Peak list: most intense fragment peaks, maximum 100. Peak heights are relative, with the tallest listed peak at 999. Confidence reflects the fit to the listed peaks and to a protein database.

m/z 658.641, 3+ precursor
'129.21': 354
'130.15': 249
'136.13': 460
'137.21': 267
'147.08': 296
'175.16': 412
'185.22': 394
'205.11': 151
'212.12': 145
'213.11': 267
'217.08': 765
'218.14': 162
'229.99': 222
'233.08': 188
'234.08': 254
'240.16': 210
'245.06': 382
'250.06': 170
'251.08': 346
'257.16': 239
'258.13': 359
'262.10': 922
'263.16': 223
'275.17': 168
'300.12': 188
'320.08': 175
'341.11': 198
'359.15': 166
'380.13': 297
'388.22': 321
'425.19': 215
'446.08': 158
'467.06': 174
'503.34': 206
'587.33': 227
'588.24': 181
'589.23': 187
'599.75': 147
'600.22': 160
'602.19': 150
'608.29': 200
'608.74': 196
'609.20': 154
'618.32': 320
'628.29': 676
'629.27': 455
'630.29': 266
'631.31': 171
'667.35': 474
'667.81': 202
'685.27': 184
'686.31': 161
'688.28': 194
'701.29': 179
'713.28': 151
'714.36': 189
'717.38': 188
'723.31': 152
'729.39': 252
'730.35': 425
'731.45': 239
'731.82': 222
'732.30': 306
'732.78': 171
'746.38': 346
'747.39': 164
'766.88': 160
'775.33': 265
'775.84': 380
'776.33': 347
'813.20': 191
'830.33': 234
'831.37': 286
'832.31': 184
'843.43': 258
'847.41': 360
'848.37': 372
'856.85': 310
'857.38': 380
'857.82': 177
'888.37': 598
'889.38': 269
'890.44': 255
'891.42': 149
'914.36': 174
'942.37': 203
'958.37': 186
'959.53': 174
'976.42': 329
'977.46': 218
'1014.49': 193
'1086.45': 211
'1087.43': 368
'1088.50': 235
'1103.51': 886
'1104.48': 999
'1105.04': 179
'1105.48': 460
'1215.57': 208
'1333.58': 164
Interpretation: FNYSETQQETKDDLQK - 99%
Modified residues: none; Share of listed intensity explained: 32%; Bond coverage: 13 of 15; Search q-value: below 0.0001; Observed mass: 1972.901 Da; Order not shown by the fragments: F1-N2, T6-Q7
Interpreted peaks:
- 136.13: imm(Y)
- 147.08: y(1)
- 234.08: a(2)
- 245.06: b(2)-17
- 257.16: y(2)-18
- 258.13: y(2)-17
- 262.10: b(2)
- 275.17: y(2)
- 388.22: y(3)
- 425.19: b(3)
- 503.34: y(4)
- 618.32: y(5)
- 667.35: y(11)^2
- 729.39: y(6)-17
- 732.30: y(12)^2
- 746.38: y(6)
- 747.39: y(6) 13C
- 775.84: y(13)^2
- 847.41: y(7)
- 857.38: y(14)^2
- 914.36: b(15)^2 or y(15)^2
- 976.42: y(8)
- 977.46: y(8) 13C
- 1104.48: y(9)
- 1215.57: y(10)-17
- 1333.58: y(11)

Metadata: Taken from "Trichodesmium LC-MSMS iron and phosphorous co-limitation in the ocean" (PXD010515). Source species: Trichodesmium erythraeum IMS101. Experimental condition: strain: IMS101. The protein sample was treated with trypsin for digestion. Instrument used: Orbitrap Fusion. Fragments were measured at unit resolution, so match them within 0.5 m/z.